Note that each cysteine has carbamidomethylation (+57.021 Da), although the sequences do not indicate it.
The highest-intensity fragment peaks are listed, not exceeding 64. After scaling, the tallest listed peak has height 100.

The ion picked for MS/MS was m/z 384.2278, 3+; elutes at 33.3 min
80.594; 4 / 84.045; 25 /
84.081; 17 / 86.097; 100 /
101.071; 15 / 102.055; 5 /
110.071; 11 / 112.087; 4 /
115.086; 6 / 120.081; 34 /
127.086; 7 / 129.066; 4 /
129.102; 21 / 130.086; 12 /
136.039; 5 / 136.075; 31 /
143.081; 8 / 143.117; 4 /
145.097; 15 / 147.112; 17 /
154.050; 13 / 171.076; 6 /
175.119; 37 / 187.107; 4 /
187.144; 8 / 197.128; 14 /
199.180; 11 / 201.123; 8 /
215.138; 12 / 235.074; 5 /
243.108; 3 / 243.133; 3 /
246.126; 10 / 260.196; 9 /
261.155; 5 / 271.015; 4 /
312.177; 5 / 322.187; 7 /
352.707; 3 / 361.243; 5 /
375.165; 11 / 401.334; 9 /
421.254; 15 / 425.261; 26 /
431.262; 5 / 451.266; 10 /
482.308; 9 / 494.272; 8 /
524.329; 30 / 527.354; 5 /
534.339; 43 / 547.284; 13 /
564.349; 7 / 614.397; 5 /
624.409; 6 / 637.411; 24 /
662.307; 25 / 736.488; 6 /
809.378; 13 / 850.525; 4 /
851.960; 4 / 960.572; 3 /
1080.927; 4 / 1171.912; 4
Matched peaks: 175.119 (y_1) | 312.177 (y_2) | 425.261 (y_3) | 524.329 (y_4) | 637.411 (y_5) | 736.488 (y_6) | 850.525 (y_7) | 145.097 (a_2) | 84.045 (immonium Q-NH3) | 86.097 (immonium L/I) | 101.071 (immonium Q) | 110.071 (immonium H) | 112.087 (immonium R-NH3)
Putative peptide: TAQNVLVLHR - 0.99
Molecular formula: C50H87N17O14
Precursor mass error: -0.2 ppm
Share of listed intensity explained: 37%
Cleavages seen: 7 of 9
Protein: Acyl-CoA dehydrogenase (A0A3Q0KKH5)
Species: Schistosoma mansoni
Neutral mass: 1149.662 Da
Order not fixed by the main ion series: T1-Q3

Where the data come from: The sample was obtained from Schistosoma mansoni. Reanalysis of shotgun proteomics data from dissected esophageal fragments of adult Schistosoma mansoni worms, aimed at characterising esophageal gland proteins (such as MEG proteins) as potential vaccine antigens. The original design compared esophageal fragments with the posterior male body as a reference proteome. Experimental condition: material: esophageal fragment of adult worm; time: adult, 45 days after mouse infection. The digestion used trypsin. Instrument | Q Exactive HF.